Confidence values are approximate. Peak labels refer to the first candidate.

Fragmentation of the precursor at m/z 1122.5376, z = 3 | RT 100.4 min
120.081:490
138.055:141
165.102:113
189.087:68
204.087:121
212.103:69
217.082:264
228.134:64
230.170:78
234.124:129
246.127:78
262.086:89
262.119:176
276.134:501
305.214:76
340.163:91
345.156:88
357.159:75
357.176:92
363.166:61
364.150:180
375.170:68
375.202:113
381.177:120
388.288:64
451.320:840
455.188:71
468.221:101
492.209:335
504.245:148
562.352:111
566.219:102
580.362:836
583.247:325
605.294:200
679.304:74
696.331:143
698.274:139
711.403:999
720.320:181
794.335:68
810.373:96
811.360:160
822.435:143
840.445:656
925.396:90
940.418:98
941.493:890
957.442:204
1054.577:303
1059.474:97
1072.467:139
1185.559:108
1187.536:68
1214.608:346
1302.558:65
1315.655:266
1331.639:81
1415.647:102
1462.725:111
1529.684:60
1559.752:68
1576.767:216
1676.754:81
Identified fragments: 451.320 (y1), 580.362 (y2), 711.403 (y3), 840.445 (y4), 941.493 (y5), 1054.577 (y6), 1214.608 (y7), 1315.655 (y8), 1462.725 (y9), 1576.767 (y10), 217.082 (b2), 364.150 (b3), 492.209 (b4), 605.294 (b5), 720.320 (b6), 1059.474 (b9), 1187.536 (b10), 1302.558 (b11), 1415.647 (b12), 1529.684 (b13), 1676.754 (b14), 562.352 (y2-H2O), 822.435 (y4-H2O), 1559.752 (y10-NH3), 189.087 (a2), 212.103 (internal PN), 228.134 (internal IN), 234.124 (internal NF-CO), 262.086 (internal TC[+57.0215]), 262.119 (internal NF), 276.134 (internal FQ), 340.163 (internal PNQ), 345.156 (internal NFT-H2O), 357.159 (internal TC[+57.0215]L-H2O), 357.176 (internal QID), 363.166 (internal NFT), 375.170 (internal TC[+57.0215]L), 375.202 (internal INF), 455.188 (internal DPNQ), 468.221 (internal PNQQ), 504.245 (internal FQID), 583.247 (internal PNQQD), 696.331 (internal PNQQDI), 120.081 (imm. F), 305.214 (cleaved tag)
Sequence: SEFQIDPNQQDINFINFTC[+57.0215]LTEMEK[+304.2071], 99%
PTMs: carbamidomethylation on C19 and a TMTpro tag on K25
Mass error: -0.2 ppm
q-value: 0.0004
Order taken from the database: S1-E2, P7-Q9

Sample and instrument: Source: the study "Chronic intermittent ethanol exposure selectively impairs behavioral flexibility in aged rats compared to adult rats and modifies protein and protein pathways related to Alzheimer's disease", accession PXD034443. The sample under study is from Rattus norvegicus. Sample details: material: hippocampus; time: young adult (8 weeks old at start); tmt mix: ethanol gavage and water gavage rats; fraction: 19. Peptides were produced with trypsin as the protease. Tandem mass spectra were obtained on Q Exactive HF.